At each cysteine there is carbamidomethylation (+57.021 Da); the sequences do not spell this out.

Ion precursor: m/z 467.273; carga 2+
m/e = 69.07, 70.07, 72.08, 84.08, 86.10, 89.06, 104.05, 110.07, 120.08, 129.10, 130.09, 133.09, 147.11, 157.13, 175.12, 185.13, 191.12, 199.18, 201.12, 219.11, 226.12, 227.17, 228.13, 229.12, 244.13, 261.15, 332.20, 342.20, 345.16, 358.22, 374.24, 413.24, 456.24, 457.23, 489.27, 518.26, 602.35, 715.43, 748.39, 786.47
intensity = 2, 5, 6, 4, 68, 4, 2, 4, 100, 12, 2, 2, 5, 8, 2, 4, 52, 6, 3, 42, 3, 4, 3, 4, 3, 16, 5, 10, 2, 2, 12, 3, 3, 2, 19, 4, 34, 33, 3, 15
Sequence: FAILDLNK
How sure: confident
PTMs: none | Molecular formula: C44H72N10O12 | Monoisotopic mass: 932.5331 Da | Share of listed intensity explained: 92% | Protein match: J domain-containing protein (NEZAVI_LOCUS12005, A0A9P0HIW6) | Protein positions: 88-95 | Taxon: Nezara viridula
Assignments:
120.08,imm. F
86.10,imm. L/I
191.12,a2
219.11,b2
602.35,y5
715.43,y6
489.27,y4
261.15,y2
786.47,y7
374.24,y3
129.10,y1-H2O
342.20,internal ILD
157.13,internal AI-CO
199.18,internal IL-CO
332.20,b3
147.11,y1
84.08,imm. K-NH3
185.13,internal AI
229.12,internal LD
227.17,internal IL
244.13,y2-NH3
201.12,internal LD-CO
413.24,internal AILD
228.13,internal LN
456.24,internal LDLN
130.09,y1-NH3
358.22,y6++

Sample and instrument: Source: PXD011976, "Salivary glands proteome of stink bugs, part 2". Material from Nezara viridula was analysed. Recorded for this sample: material: salivary glands; sex and stage: mature female; extract: soluble protein extract, trypsin digest. Protein cleavage by trypsin. Instrument: Q Exactive Plus.